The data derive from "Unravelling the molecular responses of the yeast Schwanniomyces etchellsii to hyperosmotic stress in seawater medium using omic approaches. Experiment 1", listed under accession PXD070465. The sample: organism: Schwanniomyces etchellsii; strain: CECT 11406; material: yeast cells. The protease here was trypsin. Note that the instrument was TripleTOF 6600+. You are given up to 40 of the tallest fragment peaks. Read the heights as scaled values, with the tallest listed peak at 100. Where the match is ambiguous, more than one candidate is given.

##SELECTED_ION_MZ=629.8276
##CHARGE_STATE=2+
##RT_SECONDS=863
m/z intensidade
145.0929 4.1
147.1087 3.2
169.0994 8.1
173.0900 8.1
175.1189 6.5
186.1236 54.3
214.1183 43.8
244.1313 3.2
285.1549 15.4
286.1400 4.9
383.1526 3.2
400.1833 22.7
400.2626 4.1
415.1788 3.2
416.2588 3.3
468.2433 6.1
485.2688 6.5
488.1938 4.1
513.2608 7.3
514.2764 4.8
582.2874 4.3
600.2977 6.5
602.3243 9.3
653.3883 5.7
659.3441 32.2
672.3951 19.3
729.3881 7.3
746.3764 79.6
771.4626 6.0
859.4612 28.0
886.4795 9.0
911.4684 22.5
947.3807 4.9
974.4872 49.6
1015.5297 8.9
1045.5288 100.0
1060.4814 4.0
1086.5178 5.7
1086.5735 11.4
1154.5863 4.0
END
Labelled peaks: 175.12 is y1 +R, 416.26 is y3 +LQ, 602.32 is y5 +GE, 659.34 is y6 +G, 746.38 is y7 +S, 859.46 is y8 +L, 974.49 is y9 +D, 1045.53 is y10 +A, 214.12 is b2 +NV, 285.15 is b3 +A, 400.18 is b4 +D, 513.26 is b5 +L, 600.30 is b6 +S, 383.15 is b4-NH3, 582.29 is b6-H2O, 186.12 is a2, 485.27 is a5, 286.14 is internal VAD
Best hit: NVADLSGGELQR
Probability correct: 90%
Error: +7.4 ppm
Share of listed intensity explained: 75%
Bonds covered: 8 of 11
Neutral mass: 1257.641 Da
Another precursor seems to contribute: TAAEDVPIEVSK (2+), giving 173.09 is b2, 488.19 is b5, 672.40 is y6, 771.46 is y7, 1015.53 is y9